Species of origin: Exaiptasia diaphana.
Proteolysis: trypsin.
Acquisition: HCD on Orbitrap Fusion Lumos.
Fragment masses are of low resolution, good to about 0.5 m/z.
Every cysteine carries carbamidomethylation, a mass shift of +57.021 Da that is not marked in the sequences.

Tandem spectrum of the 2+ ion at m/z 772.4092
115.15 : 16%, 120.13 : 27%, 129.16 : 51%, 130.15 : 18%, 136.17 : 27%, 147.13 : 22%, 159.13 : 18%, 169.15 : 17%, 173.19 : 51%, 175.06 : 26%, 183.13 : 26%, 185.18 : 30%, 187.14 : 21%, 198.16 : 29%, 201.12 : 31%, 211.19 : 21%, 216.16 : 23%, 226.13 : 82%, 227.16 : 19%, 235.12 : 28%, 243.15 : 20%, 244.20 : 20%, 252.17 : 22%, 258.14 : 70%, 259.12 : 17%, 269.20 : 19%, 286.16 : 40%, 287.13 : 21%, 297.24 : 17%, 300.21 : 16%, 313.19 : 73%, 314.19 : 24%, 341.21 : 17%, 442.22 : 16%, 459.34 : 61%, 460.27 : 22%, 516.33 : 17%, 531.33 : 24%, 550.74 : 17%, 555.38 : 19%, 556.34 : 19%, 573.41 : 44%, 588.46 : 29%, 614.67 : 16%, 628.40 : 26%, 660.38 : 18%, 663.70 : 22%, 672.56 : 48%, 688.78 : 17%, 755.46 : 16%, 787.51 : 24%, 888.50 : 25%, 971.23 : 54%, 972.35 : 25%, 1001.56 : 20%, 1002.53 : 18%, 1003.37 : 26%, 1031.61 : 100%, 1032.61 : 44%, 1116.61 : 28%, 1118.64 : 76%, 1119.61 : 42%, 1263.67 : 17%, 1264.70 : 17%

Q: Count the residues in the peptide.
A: 14 residues.

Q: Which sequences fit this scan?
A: SLPQSPFTINPNTK (very high)

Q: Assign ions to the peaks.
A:
- y1, 147.13
- y4, 459.34
- y5, 573.41
- y7, 787.51
- y9, 1031.61
- y9²⁺, 516.33
- y10, 1118.64
- y12²⁺, 672.56
- b2, 201.12
- y1-H2O, 129.16
- y5-H2O, 555.38
- y5-NH3, 556.34
- b2-H2O, 183.13
- a2, 173.19
- Imm-F, 120.13
- y4 13C, 460.27
- y9 13C, 1032.61
- y10 13C, 1119.61

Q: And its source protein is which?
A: Uncharacterized protein (A0A913X7I8), residues 1865 to 1878.

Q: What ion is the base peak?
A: m/z 1031.61 is identified as y9, representing the last 9 residues (PFTINPNTK), charge 1+.

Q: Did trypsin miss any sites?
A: Zero missed sites.

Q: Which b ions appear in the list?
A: b2.